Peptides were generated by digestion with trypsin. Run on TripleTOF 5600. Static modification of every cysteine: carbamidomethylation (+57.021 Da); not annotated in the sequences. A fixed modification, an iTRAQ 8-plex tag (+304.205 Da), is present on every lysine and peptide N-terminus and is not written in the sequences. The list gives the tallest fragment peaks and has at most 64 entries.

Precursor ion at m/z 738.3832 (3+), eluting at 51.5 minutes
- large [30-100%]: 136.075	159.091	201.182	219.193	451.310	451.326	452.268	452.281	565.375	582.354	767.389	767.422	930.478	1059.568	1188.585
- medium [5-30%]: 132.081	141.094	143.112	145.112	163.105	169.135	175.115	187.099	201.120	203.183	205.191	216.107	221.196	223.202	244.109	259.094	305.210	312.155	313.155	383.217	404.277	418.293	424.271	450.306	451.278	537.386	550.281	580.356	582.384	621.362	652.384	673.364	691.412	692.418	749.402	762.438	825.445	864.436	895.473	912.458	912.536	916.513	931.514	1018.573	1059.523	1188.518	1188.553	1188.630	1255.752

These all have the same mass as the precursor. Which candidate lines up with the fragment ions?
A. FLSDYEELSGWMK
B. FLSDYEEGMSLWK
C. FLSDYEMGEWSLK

Candidate A: FLSDYEELSGWMK. Matched fragment ions of the b and y series: 9 for A, 7 for B and 6 for C.

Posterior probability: 0.99
Annotated peaks:
- Y immonium, 136.075
- W immonium, 159.091
- int GW, 244.109
- int EE, 259.094
- intact tag, 305.210
- y1, 451.326
- b1, 452.281
- b2, 565.375
- y2, 582.354
- b4-H2O, 749.402
- b4, 767.422
- y4, 825.445
- y5-NH3, 895.473
- b5, 930.478
- b6, 1059.523
- b7, 1188.585